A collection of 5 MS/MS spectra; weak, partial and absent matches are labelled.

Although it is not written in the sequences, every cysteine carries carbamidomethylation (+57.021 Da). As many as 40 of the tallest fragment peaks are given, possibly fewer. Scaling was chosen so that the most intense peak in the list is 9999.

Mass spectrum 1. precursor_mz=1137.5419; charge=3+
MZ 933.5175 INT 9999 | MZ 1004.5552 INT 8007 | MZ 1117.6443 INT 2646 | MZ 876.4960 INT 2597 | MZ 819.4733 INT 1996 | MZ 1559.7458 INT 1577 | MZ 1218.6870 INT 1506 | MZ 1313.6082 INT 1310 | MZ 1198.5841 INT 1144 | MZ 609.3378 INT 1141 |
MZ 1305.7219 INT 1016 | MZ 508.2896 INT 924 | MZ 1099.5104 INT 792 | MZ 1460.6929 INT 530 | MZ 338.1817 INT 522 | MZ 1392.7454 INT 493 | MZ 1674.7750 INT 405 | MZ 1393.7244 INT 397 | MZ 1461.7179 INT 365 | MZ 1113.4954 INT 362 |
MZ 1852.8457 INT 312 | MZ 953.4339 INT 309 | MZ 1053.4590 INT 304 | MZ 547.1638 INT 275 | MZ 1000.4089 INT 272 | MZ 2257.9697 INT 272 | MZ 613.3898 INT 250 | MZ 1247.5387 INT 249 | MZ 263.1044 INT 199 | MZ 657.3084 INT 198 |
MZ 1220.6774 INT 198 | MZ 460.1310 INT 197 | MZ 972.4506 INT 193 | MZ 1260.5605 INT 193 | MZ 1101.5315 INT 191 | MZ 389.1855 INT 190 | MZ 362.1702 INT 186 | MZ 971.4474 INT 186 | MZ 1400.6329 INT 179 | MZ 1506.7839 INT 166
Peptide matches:
#1 SILNN(+0.98)GHSFQVDFVDDDNSSTLAGGPITGIYR, more likely than not, 80%
#2 SILN(+0.98)NGHSFQVDFVDDDNSSTLAGGPITGIYR, less likely, 15%
Peak labels (top candidate):
MZ 933.5175 INT 9999 [y9] | MZ 1004.5552 INT 8007 [y10] | MZ 1117.6443 INT 2646 [y11] | MZ 876.4960 INT 2597 [y8] | MZ 819.4733 INT 1996 [y7] | MZ 1559.7458 INT 1577 [b14] | MZ 1218.6870 INT 1506 [y12] | MZ 1313.6082 INT 1310 [b12] | MZ 1198.5841 INT 1144 [b11] | MZ 609.3378 INT 1141 [y5] |
MZ 1305.7219 INT 1016 [y13] | MZ 508.2896 INT 924 [y4] | MZ 1099.5104 INT 792 [b10] | MZ 1460.6929 INT 530 [b13] | MZ 338.1817 INT 522 [y2] | MZ 1392.7454 INT 493 [y14] | MZ 1674.7750 INT 405 [b15] | MZ 1393.7244 INT 397 [n/a] | MZ 1461.7179 INT 365 [n/a] | MZ 1113.4954 INT 362 [n/a] |
MZ 1852.8457 INT 312 [n/a] | MZ 953.4339 INT 309 [b9-H2O] | MZ 1053.4590 INT 304 [b19++] | MZ 547.1638 INT 275 [n/a] | MZ 1000.4089 INT 272 [n/a] | MZ 2257.9697 INT 272 [n/a] | MZ 613.3898 INT 250 [n/a] | MZ 1247.5387 INT 249 [n/a] | MZ 263.1044 INT 199 [int DF] | MZ 657.3084 INT 198 [b12++] |
MZ 1220.6774 INT 198 [n/a] | MZ 460.1310 INT 197 [int DDDN] | MZ 972.4506 INT 193 [b9 13C] | MZ 1260.5605 INT 193 [n/a] | MZ 1101.5315 INT 191 [n/a] | MZ 389.1855 INT 190 [n/a] | MZ 362.1702 INT 186 [int VDF] | MZ 971.4474 INT 186 [b9] | MZ 1400.6329 INT 179 [n/a] | MZ 1506.7839 INT 166 [y15]

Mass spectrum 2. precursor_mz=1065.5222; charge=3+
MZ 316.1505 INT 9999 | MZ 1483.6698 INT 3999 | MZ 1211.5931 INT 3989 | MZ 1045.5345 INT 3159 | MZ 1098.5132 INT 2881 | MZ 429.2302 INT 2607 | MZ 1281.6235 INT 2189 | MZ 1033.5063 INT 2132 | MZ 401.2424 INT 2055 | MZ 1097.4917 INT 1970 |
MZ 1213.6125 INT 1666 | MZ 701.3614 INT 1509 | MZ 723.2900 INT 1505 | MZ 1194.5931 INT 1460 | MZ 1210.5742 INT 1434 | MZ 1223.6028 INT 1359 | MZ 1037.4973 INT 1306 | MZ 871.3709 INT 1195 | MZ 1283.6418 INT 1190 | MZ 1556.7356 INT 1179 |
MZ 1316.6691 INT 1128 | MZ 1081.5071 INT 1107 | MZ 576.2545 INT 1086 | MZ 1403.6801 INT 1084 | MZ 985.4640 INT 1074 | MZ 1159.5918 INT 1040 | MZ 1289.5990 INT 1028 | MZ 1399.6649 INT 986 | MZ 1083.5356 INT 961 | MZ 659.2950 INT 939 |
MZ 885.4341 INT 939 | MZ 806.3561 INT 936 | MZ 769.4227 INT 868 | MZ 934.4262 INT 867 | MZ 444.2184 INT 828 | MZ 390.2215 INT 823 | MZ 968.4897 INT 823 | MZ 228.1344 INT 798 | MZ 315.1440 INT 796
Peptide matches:
#1 TVDLPIMN(+0.98)SLQWQLASDALNLFM(+15.99)ENEGK, more likely than not, 80%
#2 TVDLPIMNSLQWQLASDALNLFM(+15.99)ENEGK at M+1, less likely, 10%
#3 none of these, less likely, 10%
Peak labels (top candidate):
MZ 316.1505 INT 9999 [b3] | MZ 1483.6698 INT 3999 [y13] | MZ 1211.5931 INT 3989 [n/a] | MZ 1045.5345 INT 3159 [n/a] | MZ 1098.5132 INT 2881 [n/a] | MZ 429.2302 INT 2607 [b4] | MZ 1281.6235 INT 2189 [y11] | MZ 1033.5063 INT 2132 [n/a] | MZ 401.2424 INT 2055 [n/a] | MZ 1097.4917 INT 1970 [y9] |
MZ 1213.6125 INT 1666 [b11] | MZ 701.3614 INT 1509 [n/a] | MZ 723.2900 INT 1505 [y6] | MZ 1194.5931 INT 1460 [n/a] | MZ 1210.5742 INT 1434 [y10] | MZ 1223.6028 INT 1359 [n/a] | MZ 1037.4973 INT 1306 [n/a] | MZ 871.3709 INT 1195 [n/a] | MZ 1283.6418 INT 1190 [n/a] | MZ 1556.7356 INT 1179 [n/a] |
MZ 1316.6691 INT 1128 [n/a] | MZ 1081.5071 INT 1107 [n/a] | MZ 576.2545 INT 1086 [y5] | MZ 1403.6801 INT 1084 [n/a] | MZ 985.4640 INT 1074 [n/a] | MZ 1159.5918 INT 1040 [n/a] | MZ 1289.5990 INT 1028 [n/a] | MZ 1399.6649 INT 986 [b12] | MZ 1083.5356 INT 961 [n/a] | MZ 659.2950 INT 939 [y6-CH4SO] |
MZ 885.4341 INT 939 [b8] | MZ 806.3561 INT 936 [n/a] | MZ 769.4227 INT 868 [n/a] | MZ 934.4262 INT 867 [n/a] | MZ 444.2184 INT 828 [n/a] | MZ 390.2215 INT 823 [n/a] | MZ 968.4897 INT 823 [n/a] | MZ 228.1344 INT 798 [int LN] | MZ 315.1440 INT 796 [int QW]

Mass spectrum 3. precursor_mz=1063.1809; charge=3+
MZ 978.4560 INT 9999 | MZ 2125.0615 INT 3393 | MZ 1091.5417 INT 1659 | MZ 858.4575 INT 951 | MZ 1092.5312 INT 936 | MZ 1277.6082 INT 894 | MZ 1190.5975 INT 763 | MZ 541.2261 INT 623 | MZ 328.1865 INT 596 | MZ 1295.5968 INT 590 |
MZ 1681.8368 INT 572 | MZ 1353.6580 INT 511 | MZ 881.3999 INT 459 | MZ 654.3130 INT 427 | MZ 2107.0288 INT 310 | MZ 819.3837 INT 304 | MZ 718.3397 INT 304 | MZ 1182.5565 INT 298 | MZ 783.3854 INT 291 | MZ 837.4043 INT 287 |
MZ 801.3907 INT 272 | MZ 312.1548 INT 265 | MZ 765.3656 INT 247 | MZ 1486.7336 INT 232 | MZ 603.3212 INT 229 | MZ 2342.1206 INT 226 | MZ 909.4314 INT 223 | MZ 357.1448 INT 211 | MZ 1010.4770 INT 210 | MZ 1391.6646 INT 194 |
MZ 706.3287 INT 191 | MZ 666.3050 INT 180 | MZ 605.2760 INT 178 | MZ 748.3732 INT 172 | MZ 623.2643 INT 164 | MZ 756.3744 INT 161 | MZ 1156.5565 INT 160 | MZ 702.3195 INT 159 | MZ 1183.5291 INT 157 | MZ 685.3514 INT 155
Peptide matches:
#1 DSTAFTLTSEEIPVDTTTSVIPPTSYEER at M+1, highly likely, 90%
Peak labels:
MZ 978.4560 INT 9999 [y8] | MZ 2125.0615 INT 3393 [n/a] | MZ 1091.5417 INT 1659 [y9] | MZ 858.4575 INT 951 [n/a] | MZ 1092.5312 INT 936 [n/a] | MZ 1277.6082 INT 894 [b12-H2O] | MZ 1190.5975 INT 763 [y10] | MZ 541.2261 INT 623 [n/a] | MZ 328.1865 INT 596 [n/a] | MZ 1295.5968 INT 590 [b12] |
MZ 1681.8368 INT 572 [n/a] | MZ 1353.6580 INT 511 [n/a] | MZ 881.3999 INT 459 [y7] | MZ 654.3130 INT 427 [n/a] | MZ 2107.0288 INT 310 [n/a] | MZ 819.3837 INT 304 [b8-H2O] | MZ 718.3397 INT 304 [b7-H2O] | MZ 1182.5565 INT 298 [n/a] | MZ 783.3854 INT 291 [n/a] | MZ 837.4043 INT 287 [b8] |
MZ 801.3907 INT 272 [n/a] | MZ 312.1548 INT 265 [int PVD] | MZ 765.3656 INT 247 [n/a] | MZ 1486.7336 INT 232 [n/a] | MZ 603.3212 INT 229 [n/a] | MZ 2342.1206 INT 226 [n/a] | MZ 909.4314 INT 223 [n/a] | MZ 357.1448 INT 211 [b4-H2O] | MZ 1010.4770 INT 210 [n/a] | MZ 1391.6646 INT 194 [n/a] |
MZ 706.3287 INT 191 [n/a] | MZ 666.3050 INT 180 [n/a] | MZ 605.2760 INT 178 [n/a] | MZ 748.3732 INT 172 [n/a] | MZ 623.2643 INT 164 [b6] | MZ 756.3744 INT 161 [n/a] | MZ 1156.5565 INT 160 [n/a] | MZ 702.3195 INT 159 [n/a] | MZ 1183.5291 INT 157 [n/a] | MZ 685.3514 INT 155 [n/a]

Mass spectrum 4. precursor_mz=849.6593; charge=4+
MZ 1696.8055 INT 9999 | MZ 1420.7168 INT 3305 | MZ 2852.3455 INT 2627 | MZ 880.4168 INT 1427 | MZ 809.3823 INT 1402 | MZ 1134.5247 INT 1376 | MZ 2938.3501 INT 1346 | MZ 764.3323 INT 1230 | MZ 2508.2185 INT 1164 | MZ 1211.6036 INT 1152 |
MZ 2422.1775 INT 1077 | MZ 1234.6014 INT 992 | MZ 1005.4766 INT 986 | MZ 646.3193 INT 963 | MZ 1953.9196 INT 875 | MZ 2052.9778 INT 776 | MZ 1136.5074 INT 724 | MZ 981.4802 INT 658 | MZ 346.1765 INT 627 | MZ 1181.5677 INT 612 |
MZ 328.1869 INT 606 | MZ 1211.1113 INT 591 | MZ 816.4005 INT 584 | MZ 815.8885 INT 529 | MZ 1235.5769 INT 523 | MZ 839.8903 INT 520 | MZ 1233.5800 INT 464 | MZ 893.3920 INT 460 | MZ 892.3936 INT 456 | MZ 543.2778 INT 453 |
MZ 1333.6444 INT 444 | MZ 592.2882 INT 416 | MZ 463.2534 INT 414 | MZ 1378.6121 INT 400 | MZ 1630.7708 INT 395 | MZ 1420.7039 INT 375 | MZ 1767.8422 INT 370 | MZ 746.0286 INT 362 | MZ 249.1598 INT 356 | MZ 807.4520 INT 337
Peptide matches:
#1 IDVQSPSCSPTAVVWHPQHSSTIAYGDELGR at M+1, highly likely, 90%
Peak labels:
MZ 1696.8055 INT 9999 [n/a] | MZ 1420.7168 INT 3305 [n/a] | MZ 2852.3455 INT 2627 [y26] | MZ 880.4168 INT 1427 [y8] | MZ 809.3823 INT 1402 [y7] | MZ 1134.5247 INT 1376 [n/a] | MZ 2938.3501 INT 1346 [n/a] | MZ 764.3323 INT 1230 [n/a] | MZ 2508.2185 INT 1164 [y23] | MZ 1211.6036 INT 1152 [y22++ 13C] |
MZ 2422.1775 INT 1077 [n/a] | MZ 1234.6014 INT 992 [n/a] | MZ 1005.4766 INT 986 [n/a] | MZ 646.3193 INT 963 [y6] | MZ 1953.9196 INT 875 [y17] | MZ 2052.9778 INT 776 [y18] | MZ 1136.5074 INT 724 [n/a] | MZ 981.4802 INT 658 [n/a] | MZ 346.1765 INT 627 [n/a] | MZ 1181.5677 INT 612 [y11] |
MZ 328.1869 INT 606 [b3] | MZ 1211.1113 INT 591 [y22++] | MZ 816.4005 INT 584 [n/a] | MZ 815.8885 INT 529 [y15++] | MZ 1235.5769 INT 523 [n/a] | MZ 839.8903 INT 520 [n/a] | MZ 1233.5800 INT 464 [n/a] | MZ 893.3920 INT 460 [n/a] | MZ 892.3936 INT 456 [n/a] | MZ 543.2778 INT 453 [b5] |
MZ 1333.6444 INT 444 [n/a] | MZ 592.2882 INT 416 [n/a] | MZ 463.2534 INT 414 [n/a] | MZ 1378.6121 INT 400 [n/a] | MZ 1630.7708 INT 395 [y15] | MZ 1420.7039 INT 375 [n/a] | MZ 1767.8422 INT 370 [y16] | MZ 746.0286 INT 362 [n/a] | MZ 249.1598 INT 356 [n/a] | MZ 807.4520 INT 337 [n/a]

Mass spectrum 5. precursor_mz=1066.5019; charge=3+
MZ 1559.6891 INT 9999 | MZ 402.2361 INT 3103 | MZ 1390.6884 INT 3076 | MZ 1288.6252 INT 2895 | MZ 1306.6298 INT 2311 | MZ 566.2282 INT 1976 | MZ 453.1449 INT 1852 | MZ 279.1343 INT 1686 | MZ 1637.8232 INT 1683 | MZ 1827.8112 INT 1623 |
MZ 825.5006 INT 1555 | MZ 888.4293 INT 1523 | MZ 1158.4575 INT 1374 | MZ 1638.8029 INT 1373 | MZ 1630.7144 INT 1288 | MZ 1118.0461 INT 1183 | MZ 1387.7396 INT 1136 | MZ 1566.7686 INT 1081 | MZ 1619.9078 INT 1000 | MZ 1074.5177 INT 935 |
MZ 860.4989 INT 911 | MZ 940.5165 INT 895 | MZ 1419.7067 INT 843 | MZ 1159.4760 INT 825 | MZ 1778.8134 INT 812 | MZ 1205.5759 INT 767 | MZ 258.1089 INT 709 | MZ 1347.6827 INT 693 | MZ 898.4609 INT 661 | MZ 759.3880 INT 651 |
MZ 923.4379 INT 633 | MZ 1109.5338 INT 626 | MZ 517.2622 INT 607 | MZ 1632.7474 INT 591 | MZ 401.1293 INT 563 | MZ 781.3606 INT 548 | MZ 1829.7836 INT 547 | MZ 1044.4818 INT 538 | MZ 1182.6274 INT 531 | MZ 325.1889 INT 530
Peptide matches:
#1 LREEIAGEGSYTIFAPSDDAWEELDPASK at M+1, highly likely, 90%
Peak labels:
MZ 1559.6891 INT 9999 [y14] | MZ 402.2361 INT 3103 [y4] | MZ 1390.6884 INT 3076 [n/a] | MZ 1288.6252 INT 2895 [b12-H2O] | MZ 1306.6298 INT 2311 [b12] | MZ 566.2282 INT 1976 [n/a] | MZ 453.1449 INT 1852 [n/a] | MZ 279.1343 INT 1686 [n/a] | MZ 1637.8232 INT 1683 [b15] | MZ 1827.8112 INT 1623 [n/a] |
MZ 825.5006 INT 1555 [n/a] | MZ 888.4293 INT 1523 [y8] | MZ 1158.4575 INT 1374 [n/a] | MZ 1638.8029 INT 1373 [n/a] | MZ 1630.7144 INT 1288 [y15] | MZ 1118.0461 INT 1183 [n/a] | MZ 1387.7396 INT 1136 [n/a] | MZ 1566.7686 INT 1081 [b14] | MZ 1619.9078 INT 1000 [n/a] | MZ 1074.5177 INT 935 [y9] |
MZ 860.4989 INT 911 [n/a] | MZ 940.5165 INT 895 [n/a] | MZ 1419.7067 INT 843 [b13] | MZ 1159.4760 INT 825 [n/a] | MZ 1778.8134 INT 812 [n/a] | MZ 1205.5759 INT 767 [b11] | MZ 258.1089 INT 709 [int AGE] | MZ 1347.6827 INT 693 [n/a] | MZ 898.4609 INT 661 [b8] | MZ 759.3880 INT 651 [y7] |
MZ 923.4379 INT 633 [n/a] | MZ 1109.5338 INT 626 [n/a] | MZ 517.2622 INT 607 [y5] | MZ 1632.7474 INT 591 [n/a] | MZ 401.1293 INT 563 [n/a] | MZ 781.3606 INT 548 [n/a] | MZ 1829.7836 INT 547 [n/a] | MZ 1044.4818 INT 538 [n/a] | MZ 1182.6274 INT 531 [n/a] | MZ 325.1889 INT 530 [n/a]

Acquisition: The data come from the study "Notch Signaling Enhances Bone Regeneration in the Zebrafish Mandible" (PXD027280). The sample comes from Danio rerio. Homogenized mandible tissue protein (200 µg) digested by FASP with LysC and trypsin, C18 desalted; nanoUPLC 180 min reversed-phase gradient on Q Exactive HF, positive ESI, Top15 data-dependent HCD. The proteins had been digested by trypsin. The instrument in this experiment was Q Exactive HF. Fragment m/z values are singly charged equivalents where a charge could be assigned, and as recorded otherwise.